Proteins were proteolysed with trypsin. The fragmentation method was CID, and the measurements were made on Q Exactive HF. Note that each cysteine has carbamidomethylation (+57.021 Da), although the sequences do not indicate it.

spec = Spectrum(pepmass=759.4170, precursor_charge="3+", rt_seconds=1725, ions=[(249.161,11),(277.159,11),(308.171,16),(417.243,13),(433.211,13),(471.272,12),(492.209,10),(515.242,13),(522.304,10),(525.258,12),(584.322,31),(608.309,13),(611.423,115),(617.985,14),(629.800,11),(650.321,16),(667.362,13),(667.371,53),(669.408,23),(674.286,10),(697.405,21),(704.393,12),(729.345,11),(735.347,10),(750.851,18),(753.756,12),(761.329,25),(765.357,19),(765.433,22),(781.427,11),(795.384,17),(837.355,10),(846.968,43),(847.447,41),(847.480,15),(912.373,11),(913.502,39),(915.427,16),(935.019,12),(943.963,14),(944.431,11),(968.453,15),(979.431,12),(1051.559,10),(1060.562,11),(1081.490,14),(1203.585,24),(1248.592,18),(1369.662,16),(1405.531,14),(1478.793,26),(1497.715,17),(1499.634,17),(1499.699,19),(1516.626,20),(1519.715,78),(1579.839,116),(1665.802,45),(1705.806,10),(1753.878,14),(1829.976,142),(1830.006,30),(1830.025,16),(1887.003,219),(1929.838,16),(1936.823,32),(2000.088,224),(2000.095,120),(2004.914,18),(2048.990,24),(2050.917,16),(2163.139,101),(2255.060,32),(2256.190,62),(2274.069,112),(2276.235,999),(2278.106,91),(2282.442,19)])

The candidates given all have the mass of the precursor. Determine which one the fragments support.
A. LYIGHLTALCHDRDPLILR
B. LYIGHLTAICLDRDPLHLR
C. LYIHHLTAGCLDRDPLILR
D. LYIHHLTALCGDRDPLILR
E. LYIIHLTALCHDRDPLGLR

Option: A; peptide: LYIGHLTALCHDRDPLILR.

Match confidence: 99%
Annotated peaks: 611.423 is y(5), 704.393 is y(11)^2, 1478.793 is y(12), 1579.839 is y(13), 846.968 is y(14)^2, 1829.976 is y(15), 1887.003 is y(16), 2000.088 is y(17), 667.371 is y(17)^3, 2163.139 is y(18), 277.159 is b(2), 584.322 is b(5), 697.405 is b(6), 1665.802 is b(14), 1051.559 is b(18)^2, 781.427 is y(13)-H2O^2, 249.161 is a(2), 669.408 is a(6), 2276.235 is p, 308.171 is internal-IGH